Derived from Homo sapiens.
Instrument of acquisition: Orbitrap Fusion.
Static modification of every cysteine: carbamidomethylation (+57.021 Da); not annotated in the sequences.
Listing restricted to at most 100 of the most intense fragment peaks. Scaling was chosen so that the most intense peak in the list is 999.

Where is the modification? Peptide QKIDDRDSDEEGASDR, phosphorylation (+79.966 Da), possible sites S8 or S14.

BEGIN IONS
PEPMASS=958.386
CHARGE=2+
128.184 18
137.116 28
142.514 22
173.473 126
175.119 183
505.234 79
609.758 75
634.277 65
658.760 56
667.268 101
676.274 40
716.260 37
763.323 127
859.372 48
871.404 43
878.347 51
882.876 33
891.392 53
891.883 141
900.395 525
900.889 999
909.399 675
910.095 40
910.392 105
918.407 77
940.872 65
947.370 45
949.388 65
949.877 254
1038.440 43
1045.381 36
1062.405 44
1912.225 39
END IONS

Supporting ion data: y5 at 505.234, y6 at 634.277 and y7 at 763.323. Fit: S8, not S14. Localized to S8: QKIDDRDS[+79.9663]DEEGASDR.

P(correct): 99%
Explained peaks: 175.119 = y1 +R, 505.234 = y5, 634.277 = y6 +E, 763.323 = y7 +E, 878.347 = y8 +D, 1045.381 = y9 +S[+79.9663], 658.760 = y11²⁺ +RD, 716.260 = y12²⁺ +D, 871.404 = b7, 1038.440 = b8 +S[+79.9663], 947.370 = y9-H3PO4, 1062.405 = y10-H3PO4, 609.758 = y11-H3PO4²⁺, 667.268 = y12-H3PO4²⁺, 909.399 = precursor-H3PO4²⁺, 949.388 = precursor-H2O²⁺, 949.877 = precursor-NH3²⁺